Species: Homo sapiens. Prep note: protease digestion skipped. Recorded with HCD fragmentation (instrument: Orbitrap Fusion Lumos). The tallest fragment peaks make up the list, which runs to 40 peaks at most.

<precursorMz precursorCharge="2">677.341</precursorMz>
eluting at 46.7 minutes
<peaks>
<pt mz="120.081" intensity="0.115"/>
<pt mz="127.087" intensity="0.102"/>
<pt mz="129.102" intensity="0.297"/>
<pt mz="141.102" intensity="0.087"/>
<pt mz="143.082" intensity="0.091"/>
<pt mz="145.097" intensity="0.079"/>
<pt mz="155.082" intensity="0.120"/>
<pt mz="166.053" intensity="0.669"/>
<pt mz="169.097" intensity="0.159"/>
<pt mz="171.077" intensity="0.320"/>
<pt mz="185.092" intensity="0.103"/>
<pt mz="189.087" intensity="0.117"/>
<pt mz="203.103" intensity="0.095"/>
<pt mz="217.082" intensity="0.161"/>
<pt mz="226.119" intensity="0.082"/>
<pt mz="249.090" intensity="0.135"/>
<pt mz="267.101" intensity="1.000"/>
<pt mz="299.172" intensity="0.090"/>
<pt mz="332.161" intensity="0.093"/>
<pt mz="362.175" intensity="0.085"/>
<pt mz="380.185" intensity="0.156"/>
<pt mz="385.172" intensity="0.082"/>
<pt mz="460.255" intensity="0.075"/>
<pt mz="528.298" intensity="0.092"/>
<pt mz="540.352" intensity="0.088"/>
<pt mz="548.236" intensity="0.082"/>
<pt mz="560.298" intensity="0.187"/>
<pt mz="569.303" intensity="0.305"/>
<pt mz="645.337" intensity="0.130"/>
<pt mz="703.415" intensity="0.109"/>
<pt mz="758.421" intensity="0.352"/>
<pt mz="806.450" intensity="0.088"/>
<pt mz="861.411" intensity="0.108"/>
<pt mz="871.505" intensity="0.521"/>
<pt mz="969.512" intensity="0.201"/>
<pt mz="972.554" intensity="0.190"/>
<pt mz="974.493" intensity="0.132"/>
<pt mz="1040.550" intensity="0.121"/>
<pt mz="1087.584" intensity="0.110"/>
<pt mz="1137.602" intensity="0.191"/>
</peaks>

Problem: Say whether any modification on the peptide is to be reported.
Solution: Yes, modified as follows: oxidation on M12.

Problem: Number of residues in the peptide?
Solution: It contains 12 residues.

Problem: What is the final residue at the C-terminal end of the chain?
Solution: M (methionine).

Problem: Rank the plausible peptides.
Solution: TDPAYKGQILTM[Oxidation] - firm, 99%

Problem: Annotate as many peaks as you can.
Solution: 267.101 (y2), 166.053 (y1), 569.303 (y10²⁺), 969.512 (y8), 1137.602 (y10), 560.298 (y10-H2O²⁺), 217.082 (b2), 169.097 (PA internal), 380.185 (y3), 249.090 (y2-H2O), 974.493 (b9), 645.337 (prec-CH4SO²⁺), 1040.550 (y9), 189.087 (a2), 1087.584 (b10), 861.411 (b8), 203.103 (y2-CH4SO), 332.161 (PAY internal), 299.172 (GQI internal), 806.450 (y7), 141.102 (PA-CO internal), 362.175 (y3-H2O), 548.236 (b5), 385.172 (b4), 460.255 (PAYK internal)

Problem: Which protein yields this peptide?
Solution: Carbamoyl-phosphate synthase [ammonia], mitochondrial (CPS1, P31327), residues 85 to 96.

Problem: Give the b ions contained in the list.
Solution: b2, b4, b5, b8, b9 and b10.